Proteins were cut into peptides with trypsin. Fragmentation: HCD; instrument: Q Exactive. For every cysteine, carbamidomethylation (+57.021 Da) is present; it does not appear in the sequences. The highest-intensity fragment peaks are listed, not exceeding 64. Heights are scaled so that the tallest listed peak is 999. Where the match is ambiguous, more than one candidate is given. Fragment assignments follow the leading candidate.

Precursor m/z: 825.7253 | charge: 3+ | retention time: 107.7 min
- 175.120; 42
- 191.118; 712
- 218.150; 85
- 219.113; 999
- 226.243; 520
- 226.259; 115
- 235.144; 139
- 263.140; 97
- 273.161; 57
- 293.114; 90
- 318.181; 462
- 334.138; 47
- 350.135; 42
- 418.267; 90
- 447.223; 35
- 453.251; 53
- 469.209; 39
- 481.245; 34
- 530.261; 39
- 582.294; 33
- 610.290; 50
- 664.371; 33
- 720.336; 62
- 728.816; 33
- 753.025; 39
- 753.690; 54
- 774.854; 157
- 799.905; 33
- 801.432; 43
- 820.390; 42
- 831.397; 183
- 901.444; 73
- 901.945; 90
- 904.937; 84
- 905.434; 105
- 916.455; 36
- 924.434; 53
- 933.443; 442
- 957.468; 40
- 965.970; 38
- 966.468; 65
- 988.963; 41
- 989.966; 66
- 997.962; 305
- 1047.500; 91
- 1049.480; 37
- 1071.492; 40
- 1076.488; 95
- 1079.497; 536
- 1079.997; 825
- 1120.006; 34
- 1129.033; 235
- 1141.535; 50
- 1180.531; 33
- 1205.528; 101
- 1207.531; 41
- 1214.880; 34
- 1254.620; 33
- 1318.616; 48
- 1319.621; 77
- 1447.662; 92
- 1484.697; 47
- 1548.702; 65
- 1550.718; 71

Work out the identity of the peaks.
y2 +AK 218.15 | y4 +SL 418.27 | y6 +M[Oxidation]V 664.37 | y7 +H 801.43 | y8 +D 916.46 | y9 +C 1076.49 | y10 +E 1205.53 | y11 +L 1318.62 | y12 +E 1447.66 | y13 +T 1548.70 | y13^2 774.85 | y14^2 +L 831.40 | y15^2 +F 904.94 | y16^2 +G 933.44 | y17^2 +E 997.96 | y18^2 +Y 1079.50 | y19^2 +V 1129.03 | y19^3 753.03 | b2 +AF 219.11 | b3 +V 318.18 | b4 +Y 481.25 | b5 +E 610.29 | y10-CH4SO 1141.54 | y11-CH4SO 1254.62 | y13-CH4SO 1484.70 | y16-CH4SO^2 901.44 | y16-H2O^2 924.43 | y17-CH4SO^2 965.97 | y17-H2O^2 988.96 | y18-CH4SO^2 1047.50 | a2 191.12 | a4 453.25 | a5 582.29 | internal VY-CO 235.14 | internal VY 263.14 | internal YE 293.11 | internal EGF 334.14 | internal YEG 350.14 | internal EGFL 447.22 | y16-CH4SO^2 isotope 901.95 | y15^2 isotope 905.43 | y17-CH4SO^2 isotope 966.47 | y18^2 isotope 1080.00 | y11 isotope 1319.62

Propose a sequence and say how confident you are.
#1 AFVYEGFLTELECDHM[Oxidation]VSLAK [0.99]